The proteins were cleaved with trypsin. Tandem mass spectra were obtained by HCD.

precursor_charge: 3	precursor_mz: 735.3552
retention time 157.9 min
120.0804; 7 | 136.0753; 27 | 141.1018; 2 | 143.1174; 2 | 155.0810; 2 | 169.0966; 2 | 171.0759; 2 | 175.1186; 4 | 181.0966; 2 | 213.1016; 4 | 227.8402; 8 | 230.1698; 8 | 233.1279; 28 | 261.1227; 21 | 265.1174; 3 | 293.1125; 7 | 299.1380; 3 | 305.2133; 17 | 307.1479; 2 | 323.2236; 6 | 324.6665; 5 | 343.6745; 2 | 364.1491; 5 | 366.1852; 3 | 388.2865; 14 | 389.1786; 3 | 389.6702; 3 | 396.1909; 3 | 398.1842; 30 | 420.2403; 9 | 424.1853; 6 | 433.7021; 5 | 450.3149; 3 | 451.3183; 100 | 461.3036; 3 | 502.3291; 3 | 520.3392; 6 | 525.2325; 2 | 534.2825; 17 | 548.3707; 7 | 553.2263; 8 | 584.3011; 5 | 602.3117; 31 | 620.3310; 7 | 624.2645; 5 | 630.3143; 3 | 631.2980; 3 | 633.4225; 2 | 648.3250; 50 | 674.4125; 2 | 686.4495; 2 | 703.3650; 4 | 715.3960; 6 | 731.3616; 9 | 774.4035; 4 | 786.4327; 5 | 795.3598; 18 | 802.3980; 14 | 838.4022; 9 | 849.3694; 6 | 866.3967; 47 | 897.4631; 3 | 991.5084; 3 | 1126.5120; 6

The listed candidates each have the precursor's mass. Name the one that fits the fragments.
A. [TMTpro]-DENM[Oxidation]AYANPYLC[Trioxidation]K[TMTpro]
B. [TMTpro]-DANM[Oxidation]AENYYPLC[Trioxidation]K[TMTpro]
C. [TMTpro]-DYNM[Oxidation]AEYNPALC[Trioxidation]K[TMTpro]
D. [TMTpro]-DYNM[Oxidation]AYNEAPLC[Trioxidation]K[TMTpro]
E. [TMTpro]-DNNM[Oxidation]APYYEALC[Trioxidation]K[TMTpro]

Answer: E
b and y ion matches: 4 for A, 4 for B, 5 for C, 4 for D and 10 for E.

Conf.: 0.90
Annotation: imm. Y at 136.0753, internal AP-CO at 141.1018, internal AP at 169.0966, internal PY-CO at 233.1279, internal PY at 261.1227, internal YE-CO at 265.1174, internal YE at 293.1125, tag ion at 305.2133, internal YEA at 364.1491, b(1) at 420.2403, internal PYY at 424.1853, y(1) at 451.3183, b(2) at 534.2825, internal PYYE at 553.2263, y(2)-H2O at 584.3011, y(2) at 602.3117, a(3) at 620.3310, internal PYYEA at 624.2645, b(3)-H2O at 630.3143, b(3)-NH3 at 631.2980, b(3) at 648.3250, y(3) at 715.3960, b(4)-CH4SO at 731.3616, y(4) at 786.4327, b(4) at 795.3598, b(5)-CH4SO at 802.3980, a(5) at 838.4022, b(5)-NH3 at 849.3694, b(5) at 866.3967, y(5)-H2O at 897.4631, b(7) at 1126.5120